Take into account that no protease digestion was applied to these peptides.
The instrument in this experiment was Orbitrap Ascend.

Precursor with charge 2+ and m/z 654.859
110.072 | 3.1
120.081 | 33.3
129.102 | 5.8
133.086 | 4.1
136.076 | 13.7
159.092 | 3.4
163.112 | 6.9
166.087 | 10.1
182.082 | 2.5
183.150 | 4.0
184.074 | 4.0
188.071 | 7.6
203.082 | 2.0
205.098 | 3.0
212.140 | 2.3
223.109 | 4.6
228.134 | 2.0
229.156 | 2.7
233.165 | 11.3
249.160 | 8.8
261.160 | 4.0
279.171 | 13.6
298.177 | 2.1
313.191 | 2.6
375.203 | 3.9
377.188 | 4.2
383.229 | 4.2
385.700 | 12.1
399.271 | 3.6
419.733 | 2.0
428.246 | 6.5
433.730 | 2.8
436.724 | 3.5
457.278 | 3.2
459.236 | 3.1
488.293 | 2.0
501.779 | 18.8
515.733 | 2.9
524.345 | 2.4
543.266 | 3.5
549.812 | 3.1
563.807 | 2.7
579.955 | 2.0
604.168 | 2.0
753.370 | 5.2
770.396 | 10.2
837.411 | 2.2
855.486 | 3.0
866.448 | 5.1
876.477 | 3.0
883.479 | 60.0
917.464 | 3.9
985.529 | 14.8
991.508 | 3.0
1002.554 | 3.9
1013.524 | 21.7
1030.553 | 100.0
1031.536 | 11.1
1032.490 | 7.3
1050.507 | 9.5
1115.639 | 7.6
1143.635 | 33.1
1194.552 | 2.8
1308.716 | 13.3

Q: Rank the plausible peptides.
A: KYNHLNLFLF
Assignment confidence: 99%

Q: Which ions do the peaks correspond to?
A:
- 110.072: H immonium
- 120.081: F immonium
- 136.076: Y immonium
- 166.087: y1
- 228.134: internal LN
- 261.160: y2-H2O
- 279.171: y2
- 375.203: internal NLF
- 377.188: b6-NH3^2
- 385.700: b6^2
- 433.730: b7-NH3^2
- 543.266: b4
- 563.807: b9-NH3^2
- 753.370: b6-NH3
- 770.396: b6
- 855.486: a7
- 866.448: b7-NH3
- 883.479: b7
- 1002.554: a8
- 1013.524: b8-NH3
- 1030.553: b8
- 1115.639: a9
- 1143.635: b9
- 1308.716: precursor

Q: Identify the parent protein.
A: Piezo-type mechanosensitive ion channel component 1 (PIEZO1, Q92508), residues 2097 to 2106.

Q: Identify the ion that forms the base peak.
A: m/z 1030.553 corresponds to b8, i.e. the first 8 residues (KYNHLNLF), charge 1+.

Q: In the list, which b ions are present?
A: b4, b6, b7, b8 and b9.